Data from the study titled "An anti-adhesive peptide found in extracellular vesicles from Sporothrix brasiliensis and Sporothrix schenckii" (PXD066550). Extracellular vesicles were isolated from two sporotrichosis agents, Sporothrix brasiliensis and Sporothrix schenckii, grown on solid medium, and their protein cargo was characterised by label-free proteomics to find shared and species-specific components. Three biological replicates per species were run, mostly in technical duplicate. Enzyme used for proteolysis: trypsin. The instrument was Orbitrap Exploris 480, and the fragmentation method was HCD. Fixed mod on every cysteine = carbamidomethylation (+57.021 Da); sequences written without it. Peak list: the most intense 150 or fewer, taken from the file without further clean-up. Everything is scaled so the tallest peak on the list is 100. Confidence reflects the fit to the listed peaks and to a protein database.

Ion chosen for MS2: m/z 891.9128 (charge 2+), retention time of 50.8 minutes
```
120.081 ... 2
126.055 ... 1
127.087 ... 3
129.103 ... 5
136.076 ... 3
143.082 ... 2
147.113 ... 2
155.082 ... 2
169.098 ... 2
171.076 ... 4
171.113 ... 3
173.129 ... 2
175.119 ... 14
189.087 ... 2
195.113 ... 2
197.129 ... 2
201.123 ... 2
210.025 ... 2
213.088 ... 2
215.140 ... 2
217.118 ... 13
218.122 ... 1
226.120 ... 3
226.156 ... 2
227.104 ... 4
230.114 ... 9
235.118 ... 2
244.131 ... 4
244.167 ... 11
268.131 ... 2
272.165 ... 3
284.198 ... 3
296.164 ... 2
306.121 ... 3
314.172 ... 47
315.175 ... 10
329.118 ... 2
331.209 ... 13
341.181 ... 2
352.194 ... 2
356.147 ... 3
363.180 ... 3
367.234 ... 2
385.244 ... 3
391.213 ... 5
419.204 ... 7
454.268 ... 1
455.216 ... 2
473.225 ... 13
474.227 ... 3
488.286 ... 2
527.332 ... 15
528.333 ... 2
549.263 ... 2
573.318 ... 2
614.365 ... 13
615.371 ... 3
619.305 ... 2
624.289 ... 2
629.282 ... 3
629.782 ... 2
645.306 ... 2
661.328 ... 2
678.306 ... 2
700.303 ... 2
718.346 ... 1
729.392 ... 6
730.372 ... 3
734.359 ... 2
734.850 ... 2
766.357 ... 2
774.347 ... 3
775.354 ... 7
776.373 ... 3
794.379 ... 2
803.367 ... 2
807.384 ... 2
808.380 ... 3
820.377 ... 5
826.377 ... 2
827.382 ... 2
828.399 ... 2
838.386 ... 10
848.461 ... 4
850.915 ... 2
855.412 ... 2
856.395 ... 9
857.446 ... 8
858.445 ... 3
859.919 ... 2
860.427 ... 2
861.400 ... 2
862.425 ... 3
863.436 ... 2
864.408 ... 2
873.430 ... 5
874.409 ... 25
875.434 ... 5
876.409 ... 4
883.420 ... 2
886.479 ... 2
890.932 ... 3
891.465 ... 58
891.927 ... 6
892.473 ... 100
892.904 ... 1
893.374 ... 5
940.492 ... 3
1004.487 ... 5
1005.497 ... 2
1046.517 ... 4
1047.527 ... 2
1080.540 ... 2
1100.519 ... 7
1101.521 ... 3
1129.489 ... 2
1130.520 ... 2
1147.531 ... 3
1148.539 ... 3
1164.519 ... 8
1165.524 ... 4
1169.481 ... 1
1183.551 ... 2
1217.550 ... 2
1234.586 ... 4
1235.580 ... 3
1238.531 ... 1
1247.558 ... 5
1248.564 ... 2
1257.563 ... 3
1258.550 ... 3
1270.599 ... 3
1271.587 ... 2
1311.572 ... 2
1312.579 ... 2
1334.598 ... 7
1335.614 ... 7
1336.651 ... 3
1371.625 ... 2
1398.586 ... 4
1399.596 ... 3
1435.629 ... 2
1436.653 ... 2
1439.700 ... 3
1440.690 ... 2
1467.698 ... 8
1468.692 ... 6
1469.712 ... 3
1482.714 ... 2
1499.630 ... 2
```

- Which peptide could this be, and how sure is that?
  LGLTSM[+15.9949]CM[+15.9949]QDSPVGVR - very strong, 99%

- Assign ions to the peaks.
  171.11 = b2; 175.12 = y1; 284.20 = b3; 331.21 = y3; 341.18 = internal-SPVG; 367.23 = b4-H2O; 385.24 = b4; 454.27 = b5-H2O; 527.33 = y5; 528.33 = y5 isotope; 614.37 = y6; 615.37 = y6 isotope; 729.39 = y7; 857.45 = y8; 858.45 = y8 isotope; 859.92 = prec-CH4SO^2+; 860.43 = prec-CH4SO^2+ isotope; 940.49 = y9-CH4SO; 1004.49 = y9; 1005.50 = y9 isotope; 1100.52 = y10-CH4SO; 1101.52 = y10-CH4SO isotope; 1164.52 = y10; 1165.52 = y10 isotope; 1247.56 = y11-CH4SO; 1248.56 = y11-CH4SO isotope; 1398.59 = y12; 1399.60 = y12 isotope; 1435.63 = y13-CH4SO; 1499.63 = y13

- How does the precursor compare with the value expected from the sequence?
  The error is 0.0 ppm, given a calculated m/z of 891.9128.